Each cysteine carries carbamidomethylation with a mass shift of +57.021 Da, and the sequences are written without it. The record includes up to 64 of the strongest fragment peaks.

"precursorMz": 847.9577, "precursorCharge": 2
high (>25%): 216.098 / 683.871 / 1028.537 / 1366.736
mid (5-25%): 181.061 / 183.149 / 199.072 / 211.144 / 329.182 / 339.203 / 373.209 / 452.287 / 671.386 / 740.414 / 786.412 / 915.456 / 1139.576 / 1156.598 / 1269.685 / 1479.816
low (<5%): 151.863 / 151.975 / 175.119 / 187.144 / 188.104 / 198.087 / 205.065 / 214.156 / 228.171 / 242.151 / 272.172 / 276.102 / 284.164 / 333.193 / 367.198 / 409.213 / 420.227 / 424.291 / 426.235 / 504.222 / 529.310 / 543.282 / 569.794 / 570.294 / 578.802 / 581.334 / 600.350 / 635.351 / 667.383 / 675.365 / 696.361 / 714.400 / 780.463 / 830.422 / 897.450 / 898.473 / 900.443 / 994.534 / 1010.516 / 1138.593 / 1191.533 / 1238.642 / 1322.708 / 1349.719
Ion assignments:
m/z 373.209: y3 +PEK
m/z 529.310: y4 +R
m/z 600.350: y5 +A
m/z 671.386: y6 +A
m/z 786.412: y7 +D
m/z 915.456: y8 +E
m/z 1028.537: y9 +I
m/z 1156.598: y10 +Q
m/z 578.802: y10++
m/z 1269.685: y11 +L
m/z 635.351: y11++
m/z 1366.736: y12 +P
m/z 683.871: y12++
m/z 1479.816: y13 +L
m/z 740.414: y13++
m/z 216.098: b2 +SQ
m/z 329.182: b3 +L
m/z 426.235: b4 +P
m/z 667.383: b6 +LQ
m/z 780.463: b7 +I
m/z 1322.708: b12
m/z 897.450: y8-H2O
m/z 1138.593: y10-H2O
m/z 1139.576: y10-NH3
m/z 569.794: y10-H2O++
m/z 570.294: y10-NH3++
m/z 1349.719: y12-NH3
m/z 675.365: y12-NH3++
m/z 198.087: b2-H2O
m/z 199.072: b2-NH3
m/z 409.213: b4-NH3
m/z 188.104: a2
m/z 183.149: internal LP-CO
m/z 211.144: internal LP
m/z 214.156: internal QL-CO
m/z 242.151: internal QL
m/z 339.203: internal QLP
m/z 452.287: internal QLPL
m/z 581.334: internal PLQIE
m/z 696.361: internal PLQIED
Suggested sequence: SQLPLQIEDAARPEK
Probability: 0.99
Formula: C73H123N21O25 | Theoretical neutral mass: 1693.8999 Da | From protein: Aspartate--tRNA ligase, cytoplasmic (A0A8R2M3E1) | Position in protein: 181-195 | Measured neutral mass: 1693.901 Da | Order not shown by the fragments: S1-Q2, P13-K15

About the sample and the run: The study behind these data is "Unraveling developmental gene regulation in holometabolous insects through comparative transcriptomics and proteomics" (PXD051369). The sample is from Bombyx mori. Conditions of this sample: material: whole animal; time: egg, freshly laid (white); stage: egg. Enzymatic digestion was performed using trypsin. Fragmentation: HCD; instrument: Orbitrap Exploris 480.